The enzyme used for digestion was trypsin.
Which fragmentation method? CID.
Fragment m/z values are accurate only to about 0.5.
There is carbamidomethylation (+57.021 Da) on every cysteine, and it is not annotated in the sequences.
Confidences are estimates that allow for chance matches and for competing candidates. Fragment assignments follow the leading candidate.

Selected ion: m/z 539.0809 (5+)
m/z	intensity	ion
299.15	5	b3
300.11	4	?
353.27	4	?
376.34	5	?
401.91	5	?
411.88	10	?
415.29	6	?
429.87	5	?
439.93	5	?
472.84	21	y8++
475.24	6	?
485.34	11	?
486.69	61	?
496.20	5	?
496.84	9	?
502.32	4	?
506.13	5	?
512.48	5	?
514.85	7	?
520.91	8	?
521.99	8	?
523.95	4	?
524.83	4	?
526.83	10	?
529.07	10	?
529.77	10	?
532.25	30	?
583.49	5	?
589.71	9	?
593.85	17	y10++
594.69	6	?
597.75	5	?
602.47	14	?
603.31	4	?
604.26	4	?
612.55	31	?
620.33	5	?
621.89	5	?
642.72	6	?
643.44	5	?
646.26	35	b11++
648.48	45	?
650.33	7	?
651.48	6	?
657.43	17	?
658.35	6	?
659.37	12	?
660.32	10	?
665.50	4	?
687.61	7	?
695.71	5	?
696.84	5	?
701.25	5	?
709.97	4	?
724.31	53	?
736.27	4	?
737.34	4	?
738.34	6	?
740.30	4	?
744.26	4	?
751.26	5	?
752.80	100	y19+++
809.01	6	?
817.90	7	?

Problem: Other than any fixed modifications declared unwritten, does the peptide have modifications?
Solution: No, none to report.

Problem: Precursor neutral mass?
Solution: 2690.368 Da, calculated as (m/z − 1.00728) × 5.

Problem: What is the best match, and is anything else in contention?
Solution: {"NLAHQHQSMFPTLEIDVEGQLKR": "firm"}

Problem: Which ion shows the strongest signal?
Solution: The ion y19+++ accounts for m/z 752.80: the last 19 residues (QHQSMFPTLEIDVEGQLKR), charge 3+.